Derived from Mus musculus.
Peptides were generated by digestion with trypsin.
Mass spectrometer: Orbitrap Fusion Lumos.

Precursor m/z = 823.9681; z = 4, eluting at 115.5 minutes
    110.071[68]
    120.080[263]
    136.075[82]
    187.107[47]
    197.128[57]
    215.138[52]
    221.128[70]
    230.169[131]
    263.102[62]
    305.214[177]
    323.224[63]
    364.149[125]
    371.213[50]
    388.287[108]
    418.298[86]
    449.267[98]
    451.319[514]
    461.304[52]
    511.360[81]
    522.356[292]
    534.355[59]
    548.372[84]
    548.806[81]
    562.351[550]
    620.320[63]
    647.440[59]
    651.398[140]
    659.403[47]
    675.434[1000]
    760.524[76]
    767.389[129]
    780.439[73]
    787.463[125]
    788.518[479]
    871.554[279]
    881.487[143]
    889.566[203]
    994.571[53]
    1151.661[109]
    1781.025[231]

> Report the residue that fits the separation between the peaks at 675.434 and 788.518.
The match is leucine or isoleucine (L/I): gap 113.084, residue mass 113.084.

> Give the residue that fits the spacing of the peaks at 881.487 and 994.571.
The gap comes to 113.084. The residue that fits is leucine or isoleucine (L/I), residue mass 113.084.

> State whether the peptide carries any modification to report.
The answer is yes: a TMTpro tag on the N-terminus, a TMTpro tag on K13 and a TMTpro tag on K21.

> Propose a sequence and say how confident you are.
* [+304.2071]-GSLIITFDVDFPK[+304.2071]EQLTEEAK[+304.2071], 99%

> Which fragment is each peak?
675.434 is b4 | 562.351 is b3 | 451.319 is y1 | 788.518 is b5 | 522.356 is y2 | 871.554 is b6-H2O | 120.080 is imm F | 1781.025 is y10 | 889.566 is b6 | 305.214 is tag ion | 881.487 is y5 | 651.398 is y3 | 364.149 is internal-TFD | 787.463 is internal-PK[+304.2071]EQ | 1151.661 is b8 | 449.267 is b2 | 760.524 is a5 | 780.439 is y4 | 263.102 is internal-FD | 534.355 is a3 | 647.440 is a4 | 197.128 is internal-IT-H2O | 994.571 is y6 | 215.138 is internal-IT | 659.403 is internal-PK[+304.2071]E

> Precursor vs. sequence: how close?
That is an error of +0.3 ppm, since the calculated m/z is 823.9679.

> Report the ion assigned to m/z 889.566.
Assignment for m/z 889.566: b6, i.e. the first 6 residues (GSLIIT), charge 1+.

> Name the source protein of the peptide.
DnaJ homolog subfamily B member 11 (Dnajb11, Q99KV1), residues 316 to 336.